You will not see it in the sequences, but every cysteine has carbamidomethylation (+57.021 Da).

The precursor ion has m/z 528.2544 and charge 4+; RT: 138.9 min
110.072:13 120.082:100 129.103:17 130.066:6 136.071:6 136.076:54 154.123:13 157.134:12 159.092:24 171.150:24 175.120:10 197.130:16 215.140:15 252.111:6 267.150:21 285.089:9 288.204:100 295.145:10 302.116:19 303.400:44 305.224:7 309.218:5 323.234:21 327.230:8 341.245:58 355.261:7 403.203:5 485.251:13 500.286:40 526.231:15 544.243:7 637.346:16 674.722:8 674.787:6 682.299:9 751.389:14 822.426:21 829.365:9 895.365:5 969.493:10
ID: EIWDMYGVFFANHPDLR
Probability correct: 0.99
Chemical formula: C99H136N24O26S; Mass error: +5.0 ppm; Protein match: NADH dehydrogenase [ubiquinone] iron-sulfur protein 3, mitochondrial (ND-30, Q9VZU4); Protein positions: 171-187; Protein's organism: Drosophila melanogaster; Order taken from the database: E1-D4, M5-G7, V8-F9, P14-D15
Peaks accounted for: 110.072 -> H immonium, 120.082 -> F immonium, 136.076 -> Y immonium, 159.092 -> W immonium, 175.120 -> y1+, 215.140 -> a2+, 252.111 -> internal-NH, 267.150 -> internal-FF-CO, 288.204 -> y2+, 295.145 -> internal-FF, 302.116 -> internal-WD, 403.203 -> y7-NH3++, 485.251 -> y8++, 500.286 -> y4+, 526.231 -> b4-H2O+, 544.243 -> b4+, 637.346 -> y5+, 751.389 -> y6+, 822.426 -> y7+, 895.365 -> b7+, 969.493 -> y8+

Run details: The sample comes from Drosophila melanogaster. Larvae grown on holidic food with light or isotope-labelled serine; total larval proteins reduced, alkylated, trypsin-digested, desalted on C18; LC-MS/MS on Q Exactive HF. Digest: trypsin. Fragment ions were generated by HCD.